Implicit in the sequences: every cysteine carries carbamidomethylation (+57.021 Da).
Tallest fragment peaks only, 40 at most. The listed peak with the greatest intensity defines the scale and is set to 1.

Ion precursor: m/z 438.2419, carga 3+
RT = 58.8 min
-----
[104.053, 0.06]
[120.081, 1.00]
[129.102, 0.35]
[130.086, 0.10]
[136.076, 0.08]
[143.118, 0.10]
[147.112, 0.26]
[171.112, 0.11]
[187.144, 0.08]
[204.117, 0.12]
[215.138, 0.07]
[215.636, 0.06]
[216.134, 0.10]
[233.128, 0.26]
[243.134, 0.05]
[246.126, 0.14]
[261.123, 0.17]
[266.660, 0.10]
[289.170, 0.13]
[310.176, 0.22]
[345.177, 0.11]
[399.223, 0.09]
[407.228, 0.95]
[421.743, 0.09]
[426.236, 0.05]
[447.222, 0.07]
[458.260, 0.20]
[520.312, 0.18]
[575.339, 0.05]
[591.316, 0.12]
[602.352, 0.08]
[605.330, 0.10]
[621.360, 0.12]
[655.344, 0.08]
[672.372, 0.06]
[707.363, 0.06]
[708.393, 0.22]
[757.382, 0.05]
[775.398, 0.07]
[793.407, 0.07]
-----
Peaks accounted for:
147.112 → y(1) +K
310.176 → y(2) +Y
407.228 → y(3) +P
204.117 → y(3)²⁺
520.312 → y(4) +L
621.360 → y(5) +T
708.393 → y(6) +S
216.134 → b(2) +SK
345.177 → b(3) +E
458.260 → b(4) +L
605.330 → b(5) +F
793.407 → b(7) +ST
129.102 → y(1)-H2O
130.086 → y(1)-NH3
775.398 → b(7)-H2O
187.144 → int(TL-CO)
215.138 → int(TL)
233.128 → int(PY-CO)
243.134 → int(EL)
261.123 → int(PY)
399.223 → int(STLP)
120.081 → imm F
136.076 → imm Y
Possible identities:
1. SKELFSTLPYK (secure)
Modified residues: none; Matched intensity: 78%; Backbone bonds with an ion: 9 of 10; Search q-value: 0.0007; Protein: Adenosylhomocysteinase (ahcY, A0A139L167); Protein positions: 17-27; Protein's organism: Bacteroides intestinalis; Precursor neutral mass: 1311.704 Da; Cleavage: one end was not made by the enzyme; Order not fixed by the main ion series: S1-K2

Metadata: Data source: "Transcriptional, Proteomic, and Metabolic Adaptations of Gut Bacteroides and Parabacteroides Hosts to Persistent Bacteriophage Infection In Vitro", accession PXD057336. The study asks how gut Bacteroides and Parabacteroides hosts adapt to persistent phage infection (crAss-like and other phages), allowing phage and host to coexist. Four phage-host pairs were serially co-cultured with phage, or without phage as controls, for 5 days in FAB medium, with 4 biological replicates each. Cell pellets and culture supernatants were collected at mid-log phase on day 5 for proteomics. The protease used was trypsin. Recorded with HCD fragmentation (instrument: Orbitrap Exploris 480).